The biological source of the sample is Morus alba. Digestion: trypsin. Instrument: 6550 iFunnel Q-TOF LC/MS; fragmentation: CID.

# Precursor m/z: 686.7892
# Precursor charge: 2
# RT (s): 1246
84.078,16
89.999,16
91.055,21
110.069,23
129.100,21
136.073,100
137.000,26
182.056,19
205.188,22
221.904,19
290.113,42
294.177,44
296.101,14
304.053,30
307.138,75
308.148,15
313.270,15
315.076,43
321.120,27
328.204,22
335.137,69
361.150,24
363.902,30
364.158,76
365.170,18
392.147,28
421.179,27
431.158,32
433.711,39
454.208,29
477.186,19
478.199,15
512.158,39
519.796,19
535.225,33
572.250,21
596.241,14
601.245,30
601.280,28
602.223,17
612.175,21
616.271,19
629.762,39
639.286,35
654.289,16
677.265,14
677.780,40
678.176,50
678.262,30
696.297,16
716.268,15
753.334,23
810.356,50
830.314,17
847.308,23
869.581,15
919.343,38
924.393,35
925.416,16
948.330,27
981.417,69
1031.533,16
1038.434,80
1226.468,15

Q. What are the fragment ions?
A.
129.100 y1-H2O
136.073 imm(Y)
294.177 y2
307.138 a4
335.137 b4
364.158 a5
392.147 b5
431.158 b6-H2O
454.208 y3
601.245 y14++
602.223 b9-H2O
629.762 y15++
639.286 y6
677.265 b10
677.780 precursor-H2O++
678.262 precursor-NH3++
696.297 y7
716.268 b11-H2O
753.334 y8
810.356 y9
830.314 b13-H2O
919.343 b14
924.393 y11
981.417 y12
1038.434 y13
1226.468 b16

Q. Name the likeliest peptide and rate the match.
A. GGGYGGGGGGGGGAC(+57.02)FK [0.99]

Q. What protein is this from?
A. Glycine-rich protein 2b (L484_024979, W9QKF3, Morus notabilis), residues 124 to 140.